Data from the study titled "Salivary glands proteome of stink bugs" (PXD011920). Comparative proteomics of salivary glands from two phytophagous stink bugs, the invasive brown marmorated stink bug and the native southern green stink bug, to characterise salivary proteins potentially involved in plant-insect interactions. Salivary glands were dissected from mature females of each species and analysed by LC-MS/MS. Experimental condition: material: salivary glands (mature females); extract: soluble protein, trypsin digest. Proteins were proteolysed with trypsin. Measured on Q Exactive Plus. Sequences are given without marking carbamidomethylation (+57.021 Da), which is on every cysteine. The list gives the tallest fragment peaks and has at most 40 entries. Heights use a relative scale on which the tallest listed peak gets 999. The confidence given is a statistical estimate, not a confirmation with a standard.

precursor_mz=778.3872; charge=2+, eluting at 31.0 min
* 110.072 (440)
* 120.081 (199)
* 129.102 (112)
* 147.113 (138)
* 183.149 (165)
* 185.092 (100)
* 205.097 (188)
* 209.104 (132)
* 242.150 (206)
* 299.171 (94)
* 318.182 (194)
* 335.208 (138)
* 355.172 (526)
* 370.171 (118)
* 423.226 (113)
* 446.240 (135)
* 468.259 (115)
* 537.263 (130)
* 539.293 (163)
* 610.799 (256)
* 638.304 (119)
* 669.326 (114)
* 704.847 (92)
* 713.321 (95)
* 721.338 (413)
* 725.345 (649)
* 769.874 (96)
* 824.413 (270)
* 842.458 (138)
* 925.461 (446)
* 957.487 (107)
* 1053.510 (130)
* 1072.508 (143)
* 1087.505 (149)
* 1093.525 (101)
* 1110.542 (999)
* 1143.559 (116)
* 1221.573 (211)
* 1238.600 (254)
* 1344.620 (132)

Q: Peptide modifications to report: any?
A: None to report.

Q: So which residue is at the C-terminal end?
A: Lysine (K)

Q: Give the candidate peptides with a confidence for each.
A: {"FGIQGQTVSTNFEK": 0.90}

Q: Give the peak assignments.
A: 120.081 [imm F]; 129.102 [y(1)-H2O]; 147.113 [y(1)]; 205.097 [b(2)]; 242.150 [int. IQ]; 299.171 [int. GIQ]; 318.182 [b(3)]; 423.226 [y(3)]; 446.240 [b(4)]; 537.263 [y(4)]; 610.799 [y(11)-H2O²⁺]; 704.847 [y(13)²⁺]; 725.345 [y(6)]; 769.874 [prec-NH3²⁺]; 824.413 [y(7)]; 925.461 [y(8)]; 1053.510 [y(9)]; 1093.525 [y(10)-NH3]; 1110.542 [y(10)]; 1221.573 [y(11)-NH3]; 1238.600 [y(11)]

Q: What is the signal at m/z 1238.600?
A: The peak at m/z 1238.600 comes from y(11), that is, the last 11 residues (QGQTVSTNFEK), charge 1+.

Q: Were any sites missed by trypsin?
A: No, none.

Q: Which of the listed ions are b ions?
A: b2, b3 and b4.

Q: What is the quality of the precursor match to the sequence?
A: Theoretical m/z 778.3912; mass error -5.1 ppm.